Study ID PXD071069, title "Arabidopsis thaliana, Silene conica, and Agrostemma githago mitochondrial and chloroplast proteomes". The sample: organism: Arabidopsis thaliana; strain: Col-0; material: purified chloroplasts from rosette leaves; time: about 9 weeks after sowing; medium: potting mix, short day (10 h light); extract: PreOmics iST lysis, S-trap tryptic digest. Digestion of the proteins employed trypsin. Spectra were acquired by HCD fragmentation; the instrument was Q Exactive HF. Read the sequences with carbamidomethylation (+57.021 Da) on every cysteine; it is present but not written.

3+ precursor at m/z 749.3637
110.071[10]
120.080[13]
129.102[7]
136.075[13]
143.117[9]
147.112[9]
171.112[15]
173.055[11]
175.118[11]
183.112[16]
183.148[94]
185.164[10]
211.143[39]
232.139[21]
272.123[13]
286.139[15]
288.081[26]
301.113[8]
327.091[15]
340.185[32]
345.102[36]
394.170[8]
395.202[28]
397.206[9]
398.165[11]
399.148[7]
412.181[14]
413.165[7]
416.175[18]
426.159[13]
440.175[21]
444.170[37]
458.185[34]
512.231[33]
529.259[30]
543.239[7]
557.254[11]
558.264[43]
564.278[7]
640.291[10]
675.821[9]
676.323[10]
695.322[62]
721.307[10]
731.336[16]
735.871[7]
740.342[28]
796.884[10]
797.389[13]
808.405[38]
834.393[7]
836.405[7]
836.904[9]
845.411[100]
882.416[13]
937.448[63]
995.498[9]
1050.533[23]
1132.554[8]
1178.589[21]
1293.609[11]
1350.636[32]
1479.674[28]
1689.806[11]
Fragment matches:
| m/z | ion |
|---|---|
| 110.071 | Imm-H |
| 136.075 | Imm-Y |
| 143.117 | a2 |
| 171.112 | b2 |
| 173.055 | internal GD |
| 175.118 | y1 |
| 183.148 | internal PI-CO |
| 211.143 | internal PI |
| 232.139 | y2 |
| 272.123 | internal GDV |
| 286.139 | b3 |
| 288.081 | internal DGD |
| 301.113 | internal GDQ |
| 340.185 | internal PIE |
| 345.102 | internal GDGD |
| 395.202 | y3 |
| 397.206 | internal PIEG |
| 440.175 | b5-H2O |
| 458.185 | b5 |
| 512.231 | internal PIEGD |
| 529.259 | a6 |
| 557.254 | b6 |
| 558.264 | y4 |
| 640.291 | internal PIEGDQ |
| 675.821 | y11++ |
| 676.323 | y11++ 13C |
| 695.322 | y5 |
| 731.336 | y12-H2O++ |
| 740.342 | y12++ |
| 796.884 | y13++ |
| 797.389 | y13++ 13C |
| 808.405 | y6 |
| 836.904 | y14-NH3++ |
| 845.411 | y14++ |
| 937.448 | y7 |
| 1050.533 | y8 |
| 1178.589 | y9 |
| 1293.609 | y10 |
| 1350.636 | y11 |
| 1479.674 | y12 |
| 1689.806 | y14 |
Best candidate: IGDGDVPIEGDQIEIHYYGR
How sure: 99%
Formula: C99H148N26O34
Calculated mass: 2245.0651 Da
Mass error: +1.8 ppm
Explained intensity: 80%
Backbone bonds with an ion: 17 of 19
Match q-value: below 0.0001
Order not shown by the fragments: I1-G2, G4-D5